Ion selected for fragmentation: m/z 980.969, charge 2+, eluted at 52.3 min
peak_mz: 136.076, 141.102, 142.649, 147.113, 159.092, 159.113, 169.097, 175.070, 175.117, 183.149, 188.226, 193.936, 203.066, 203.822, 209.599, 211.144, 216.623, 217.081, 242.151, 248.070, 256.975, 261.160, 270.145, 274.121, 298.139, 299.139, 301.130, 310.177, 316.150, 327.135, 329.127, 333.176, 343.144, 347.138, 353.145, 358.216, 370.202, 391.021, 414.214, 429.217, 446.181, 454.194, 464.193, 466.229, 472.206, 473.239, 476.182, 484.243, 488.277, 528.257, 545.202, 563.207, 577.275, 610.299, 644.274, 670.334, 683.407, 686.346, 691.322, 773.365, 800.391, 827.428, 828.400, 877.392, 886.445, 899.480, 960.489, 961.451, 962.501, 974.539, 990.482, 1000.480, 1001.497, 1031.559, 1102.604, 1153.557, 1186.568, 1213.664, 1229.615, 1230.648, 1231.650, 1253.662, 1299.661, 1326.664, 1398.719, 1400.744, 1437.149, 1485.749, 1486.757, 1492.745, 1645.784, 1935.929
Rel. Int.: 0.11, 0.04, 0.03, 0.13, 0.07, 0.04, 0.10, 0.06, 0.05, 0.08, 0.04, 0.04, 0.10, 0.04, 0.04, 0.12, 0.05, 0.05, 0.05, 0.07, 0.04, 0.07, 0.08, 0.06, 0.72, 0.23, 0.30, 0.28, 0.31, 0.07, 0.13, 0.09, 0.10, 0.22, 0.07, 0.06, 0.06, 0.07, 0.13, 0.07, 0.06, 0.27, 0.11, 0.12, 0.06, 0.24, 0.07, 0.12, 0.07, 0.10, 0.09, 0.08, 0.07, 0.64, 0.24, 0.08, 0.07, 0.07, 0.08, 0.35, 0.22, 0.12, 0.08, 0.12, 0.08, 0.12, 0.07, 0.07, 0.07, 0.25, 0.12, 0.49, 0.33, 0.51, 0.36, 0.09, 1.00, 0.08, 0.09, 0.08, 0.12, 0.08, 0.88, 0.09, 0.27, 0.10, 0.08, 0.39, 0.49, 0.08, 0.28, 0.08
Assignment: DSLC(cam)SVLWNLYHYYK [firm]
PTMs: carbamidomethylation on C4
Share of listed intensity explained: 61%
Cleavages seen: 13 of 14
Species: Homo sapiens
Observed mass: 1959.923 Da
Order not fixed by the main ion series: D1-S2
Explained peaks: y1 at 147.113 | y2 at 310.177 | y3 at 473.239 | y4 at 610.299 | y5 at 773.365 | y6 at 886.445 | y7 at 1000.480 | y8 at 1186.568 | y9 at 1299.661 | y10 at 1398.719 | y11 at 1485.749 | y12 at 1645.784 | b2 at 203.066 | b3 at 316.150 | b4 at 476.182 | b5 at 563.207 | b8 at 961.451 | b3-H2O at 298.139 | b5-H2O at 545.202 | b6-H2O at 644.274 | a2 at 175.070 | int(C(cam)S) at 248.070 | int(LC(cam)) at 274.121 | int(YY-CO) at 299.139 | int(WN) at 301.130 | int(YY) at 327.135 | int(C(cam)SV-H2O) at 329.127 | int(C(cam)SV) at 347.138 | int(LWN) at 414.214 | int(YHY) at 464.193 | int(NLYH) at 528.257 | int(WNLY) at 577.275 | Imm-Y at 136.076 | Imm-W at 159.092 | y11 iso1 at 1486.757

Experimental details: The sample comes from Homo sapiens. Sample conditions: run type: fraction series; strain: Hep3B; material: cells; health: hepatocellular carcinoma; method: Q Exactive, data-dependent LC-MS/MS; fraction: fraction 20. Fragmentation used: HCD.